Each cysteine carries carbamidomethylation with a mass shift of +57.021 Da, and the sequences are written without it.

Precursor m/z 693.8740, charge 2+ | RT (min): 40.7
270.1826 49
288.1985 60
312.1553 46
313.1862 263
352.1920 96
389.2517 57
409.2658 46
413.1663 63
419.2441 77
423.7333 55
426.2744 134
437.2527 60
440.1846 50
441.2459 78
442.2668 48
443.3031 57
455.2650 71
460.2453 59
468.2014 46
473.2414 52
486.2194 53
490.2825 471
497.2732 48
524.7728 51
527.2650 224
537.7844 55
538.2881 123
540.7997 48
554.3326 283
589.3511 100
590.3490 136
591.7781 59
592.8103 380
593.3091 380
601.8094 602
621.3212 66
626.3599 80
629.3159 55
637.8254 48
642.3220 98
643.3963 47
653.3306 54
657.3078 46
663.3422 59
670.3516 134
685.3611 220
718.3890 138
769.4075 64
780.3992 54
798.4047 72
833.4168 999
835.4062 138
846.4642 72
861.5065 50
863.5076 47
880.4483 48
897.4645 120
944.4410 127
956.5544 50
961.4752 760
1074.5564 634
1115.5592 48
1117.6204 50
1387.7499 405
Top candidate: LAQLQDEVAMLR (confidence 99%)
Elemental formula: C59H103N17O19S | Monoisotopic mass: 1385.7337 Da | Protein: Conserved hypothetical membrane protein (CCNA_03059, A0A0H3CBA6)
Interpreted peaks:
m/z 833.4168: y7
m/z 961.4752: y8
m/z 1074.5564: y9
m/z 601.8094: y10^2+
m/z 490.2825: y4
m/z 592.8103: y10-H2O^2+
m/z 593.3091: y10-NH3^2+
m/z 554.3326: b5
m/z 313.1862: b3
m/z 685.3611: prec-NH3^2+
m/z 718.3890: y6
m/z 426.2744: b4
m/z 944.4410: y8-NH3
m/z 897.4645: b8
m/z 589.3511: y5
m/z 441.2459: internal AQLQ
m/z 419.2441: y3
m/z 798.4047: b7
m/z 288.1985: y2
m/z 537.7844: y9^2+
m/z 780.3992: b7-H2O
m/z 486.2194: internal LQDE
m/z 880.4483: b8-NH3

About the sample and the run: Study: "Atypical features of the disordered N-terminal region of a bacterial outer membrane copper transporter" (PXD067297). Taxonomy: Caulobacter vibrioides NA1000. Experimental condition: strain: NA1000; medium: PYE. Protease for the digest: trypsin. Spectra were acquired on timsTOF Pro.